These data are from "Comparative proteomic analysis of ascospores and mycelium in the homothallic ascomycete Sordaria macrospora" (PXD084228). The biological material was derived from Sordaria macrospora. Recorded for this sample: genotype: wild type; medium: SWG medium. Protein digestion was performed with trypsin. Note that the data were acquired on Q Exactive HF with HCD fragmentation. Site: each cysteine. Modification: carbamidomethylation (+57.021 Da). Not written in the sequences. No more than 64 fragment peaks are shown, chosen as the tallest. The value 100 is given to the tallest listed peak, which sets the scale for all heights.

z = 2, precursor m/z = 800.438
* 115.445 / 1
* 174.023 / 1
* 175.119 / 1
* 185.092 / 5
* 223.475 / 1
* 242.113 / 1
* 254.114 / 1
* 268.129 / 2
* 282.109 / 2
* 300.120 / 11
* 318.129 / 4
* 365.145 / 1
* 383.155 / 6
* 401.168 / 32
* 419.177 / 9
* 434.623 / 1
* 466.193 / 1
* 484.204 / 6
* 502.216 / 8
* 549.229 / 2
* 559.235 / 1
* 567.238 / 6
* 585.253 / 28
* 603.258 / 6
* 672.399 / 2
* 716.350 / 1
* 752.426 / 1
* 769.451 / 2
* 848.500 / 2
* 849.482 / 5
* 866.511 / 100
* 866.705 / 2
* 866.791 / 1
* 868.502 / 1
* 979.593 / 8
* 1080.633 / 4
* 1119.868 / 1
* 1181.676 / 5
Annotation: {"y1": 175.119, "y6": 672.399, "y7": 769.451, "y8": 866.511, "y9": 979.593, "y10": 1080.633, "y11": 1181.676, "b3": 318.129, "b4": 419.177, "y7-NH3": 752.426, "y8-H2O": 848.500, "y8-NH3": 849.482, "b3-H2O": 300.120, "b4-H2O": 401.168, "b5-H2O": 502.216, "b6-H2O": 603.258, "b7-H2O": 716.350, "int. PS": 185.092}
Best match: (ac)-SSTTTTIPPPSSLIR
Assignment confidence: 0.99
Calculated mass: 1598.8516 Da; Matched intensity: 75%; Cleavages seen: 8 of 14; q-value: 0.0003; Taxon: Sordaria macrospora; Measured neutral mass: 1598.861 Da